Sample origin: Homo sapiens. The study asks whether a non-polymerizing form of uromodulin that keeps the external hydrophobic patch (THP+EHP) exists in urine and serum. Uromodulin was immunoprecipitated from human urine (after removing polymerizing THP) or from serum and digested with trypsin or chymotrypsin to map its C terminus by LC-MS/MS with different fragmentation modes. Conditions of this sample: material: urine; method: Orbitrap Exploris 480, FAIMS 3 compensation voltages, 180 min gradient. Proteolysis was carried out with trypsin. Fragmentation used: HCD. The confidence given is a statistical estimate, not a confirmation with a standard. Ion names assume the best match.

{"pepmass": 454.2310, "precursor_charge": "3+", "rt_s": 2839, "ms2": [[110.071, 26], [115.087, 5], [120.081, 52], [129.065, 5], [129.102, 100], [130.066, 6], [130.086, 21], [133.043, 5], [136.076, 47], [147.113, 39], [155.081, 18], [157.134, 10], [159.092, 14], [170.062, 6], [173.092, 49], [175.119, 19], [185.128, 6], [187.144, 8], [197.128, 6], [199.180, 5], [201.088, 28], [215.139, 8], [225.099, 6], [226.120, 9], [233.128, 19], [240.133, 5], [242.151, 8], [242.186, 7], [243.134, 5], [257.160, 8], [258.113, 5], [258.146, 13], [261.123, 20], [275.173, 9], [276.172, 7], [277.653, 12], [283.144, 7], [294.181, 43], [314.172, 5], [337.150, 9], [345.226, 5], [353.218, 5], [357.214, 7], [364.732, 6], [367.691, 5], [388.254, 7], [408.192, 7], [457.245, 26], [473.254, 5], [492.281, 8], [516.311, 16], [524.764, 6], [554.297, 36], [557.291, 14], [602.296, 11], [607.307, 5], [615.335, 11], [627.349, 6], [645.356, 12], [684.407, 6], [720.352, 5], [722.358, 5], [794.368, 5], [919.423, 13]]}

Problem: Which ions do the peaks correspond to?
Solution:
  147.113 y1 +K
  294.181 y2 +F
  457.245 y3 +Y
  554.297 y4 +P
  277.653 y4++
  919.423 y7 +DYS
  201.088 b2 +AE
  314.172 b3 +I
  557.291 b5 +KD
  720.352 b6 +Y
  129.102 y1-H2O
  130.086 y1-NH3
  276.172 y2-H2O
  173.092 a2
  215.139 internal-EI-CO
  233.128 internal-PY-CO
  242.186 internal-IK
  243.134 internal-EI
  261.123 internal-PY
  357.214 internal-IKD
  408.192 internal-PYF
  120.081 imm F
  136.076 imm Y

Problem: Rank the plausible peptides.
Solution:
- AEIKDYSPYFK, 0.99

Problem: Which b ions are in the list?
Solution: b2, b3, b5 and b6.

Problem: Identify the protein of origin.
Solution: Keratin, type I cytoskeletal 14 (KRT14, P02533), residues 157 to 167.

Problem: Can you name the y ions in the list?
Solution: y1, y2, y3, y4 and y7.